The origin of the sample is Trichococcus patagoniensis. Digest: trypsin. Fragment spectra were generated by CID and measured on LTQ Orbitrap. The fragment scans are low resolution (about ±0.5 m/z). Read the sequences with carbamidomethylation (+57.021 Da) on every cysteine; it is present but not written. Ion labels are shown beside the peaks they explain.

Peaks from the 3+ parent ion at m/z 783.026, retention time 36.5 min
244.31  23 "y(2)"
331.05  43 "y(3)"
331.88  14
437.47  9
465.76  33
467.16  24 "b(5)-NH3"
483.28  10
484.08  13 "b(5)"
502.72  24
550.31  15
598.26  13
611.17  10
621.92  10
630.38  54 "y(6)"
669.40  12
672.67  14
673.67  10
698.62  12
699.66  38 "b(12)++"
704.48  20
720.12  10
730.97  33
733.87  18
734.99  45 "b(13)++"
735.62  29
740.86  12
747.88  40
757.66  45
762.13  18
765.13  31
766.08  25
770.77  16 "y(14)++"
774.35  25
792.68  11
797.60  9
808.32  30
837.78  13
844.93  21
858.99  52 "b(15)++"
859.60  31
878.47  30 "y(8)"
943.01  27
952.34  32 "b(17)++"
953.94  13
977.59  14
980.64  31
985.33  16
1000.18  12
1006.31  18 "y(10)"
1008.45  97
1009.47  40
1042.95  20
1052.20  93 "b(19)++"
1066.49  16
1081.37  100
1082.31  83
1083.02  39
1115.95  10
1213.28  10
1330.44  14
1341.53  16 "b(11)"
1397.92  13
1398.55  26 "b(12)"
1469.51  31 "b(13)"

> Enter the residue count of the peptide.
Residue count: 21.

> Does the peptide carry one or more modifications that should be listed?
Modifications to report: none.

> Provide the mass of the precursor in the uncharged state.
2346.056 Da, the result of (m/z minus 1.00728) times 3.

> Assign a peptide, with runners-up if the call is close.
VAAQNCYFEEEGAFTGEISPK
How sure: high